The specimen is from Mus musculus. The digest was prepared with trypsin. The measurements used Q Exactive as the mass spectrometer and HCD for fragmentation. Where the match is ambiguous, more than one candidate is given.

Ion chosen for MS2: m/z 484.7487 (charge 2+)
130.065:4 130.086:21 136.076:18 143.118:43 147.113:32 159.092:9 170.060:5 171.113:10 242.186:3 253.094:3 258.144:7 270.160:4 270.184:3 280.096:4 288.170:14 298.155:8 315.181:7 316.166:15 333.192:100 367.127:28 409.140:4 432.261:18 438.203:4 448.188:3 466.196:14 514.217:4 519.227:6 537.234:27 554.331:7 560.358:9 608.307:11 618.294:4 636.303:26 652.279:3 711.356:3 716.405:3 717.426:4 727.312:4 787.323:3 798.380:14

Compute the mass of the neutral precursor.
967.483 Da, the result of (m/z minus 1.00728) times 2.

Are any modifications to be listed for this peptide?
Yes, the peptide carries trioxidation on C4.

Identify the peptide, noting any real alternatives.
  GLSC(+47.98)KVWK (confidence 0.90)

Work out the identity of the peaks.
333.192 -> y2, 143.118 -> a2, 147.113 -> y1, 367.127 -> internal SC(+47.98)K, 537.234 -> b5, 636.303 -> b6, 130.086 -> y1-NH3, 432.261 -> y3, 316.166 -> y2-NH3, 798.380 -> y6, 466.196 -> internal SC(+47.98)KV, 608.307 -> a6, 171.113 -> b2, 159.092 -> immonium W, 560.358 -> y4, 258.144 -> b3, 315.181 -> y2-H2O, 519.227 -> b5-H2O, 618.294 -> b6-H2O, 280.096 -> internal C(+47.98)K, 409.140 -> b4, 711.356 -> y5

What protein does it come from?
Dickkopf-related protein 2 (Dkk2, Q9QYZ8), residues 236 to 243.